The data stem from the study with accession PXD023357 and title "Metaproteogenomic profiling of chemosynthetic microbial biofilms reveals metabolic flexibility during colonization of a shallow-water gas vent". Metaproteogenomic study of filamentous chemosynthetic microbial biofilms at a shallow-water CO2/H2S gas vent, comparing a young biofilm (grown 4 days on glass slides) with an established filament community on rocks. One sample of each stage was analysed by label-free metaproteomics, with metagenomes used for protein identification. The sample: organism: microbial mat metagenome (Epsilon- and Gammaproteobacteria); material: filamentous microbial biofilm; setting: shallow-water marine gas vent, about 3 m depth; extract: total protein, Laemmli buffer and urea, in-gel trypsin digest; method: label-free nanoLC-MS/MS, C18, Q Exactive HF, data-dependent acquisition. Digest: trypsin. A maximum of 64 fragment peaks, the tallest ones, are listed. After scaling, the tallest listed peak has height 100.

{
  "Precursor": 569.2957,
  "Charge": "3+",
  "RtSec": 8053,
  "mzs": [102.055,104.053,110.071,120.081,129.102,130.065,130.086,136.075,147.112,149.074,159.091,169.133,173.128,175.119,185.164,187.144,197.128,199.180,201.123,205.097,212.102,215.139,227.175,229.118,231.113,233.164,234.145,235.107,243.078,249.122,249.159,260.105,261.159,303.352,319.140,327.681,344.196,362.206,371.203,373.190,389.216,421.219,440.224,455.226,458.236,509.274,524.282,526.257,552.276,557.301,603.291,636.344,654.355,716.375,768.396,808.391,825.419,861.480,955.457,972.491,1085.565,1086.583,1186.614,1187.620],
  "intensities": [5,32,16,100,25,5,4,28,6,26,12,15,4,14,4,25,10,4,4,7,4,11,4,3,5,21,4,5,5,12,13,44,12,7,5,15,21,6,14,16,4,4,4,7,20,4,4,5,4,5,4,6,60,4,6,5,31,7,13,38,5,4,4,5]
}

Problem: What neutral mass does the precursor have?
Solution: Applying (m/z − 1.00728) × 3 yields 1704.865 Da.

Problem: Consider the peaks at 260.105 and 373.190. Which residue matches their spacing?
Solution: The residue mass of leucine or isoleucine (L/I) is 113.084, which matches the gap of 113.085.

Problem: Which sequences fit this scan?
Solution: MQLFTIFGNPVSHSK 99%

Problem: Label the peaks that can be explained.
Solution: y1 147.112, y2 234.145, y3 371.203, y4 458.236, y5 557.301, y6 654.355, y6²⁺ 327.681, y7 768.396, y8 825.419, y9 972.491, y10 1085.565, y11 1186.614, b2 260.105, b3 373.190, y1-H2O 129.102, y1-NH3 130.086, y4-H2O 440.224, y6-H2O 636.344, y8-NH3 808.391, y9-NH3 955.457, b2-NH3 243.078, b5-H2O 603.291, b6-H2O 716.375, int(PV-CO) 169.133, int(TI-CO) 187.144, int(PV) 197.128, int(FG) 205.097, int(NP) 212.102, int(TI) 215.139, int(FT-H2O) 231.113, int(LF-CO) 233.164, int(FT) 249.122, int(LF) 261.159, int(FGN) 319.140, int(LFT-H2O) 344.196, int(LFT) 362.206, int(QLF) 389.216, int(PVSH) 421.219, int(FTIF) 509.274, immonium M 104.053, immonium H 110.071, immonium F 120.081, y11 iso1 1187.620

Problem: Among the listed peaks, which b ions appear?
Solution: b2 and b3.

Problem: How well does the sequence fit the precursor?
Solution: The computed m/z is 569.2959; the error is therefore -0.3 ppm.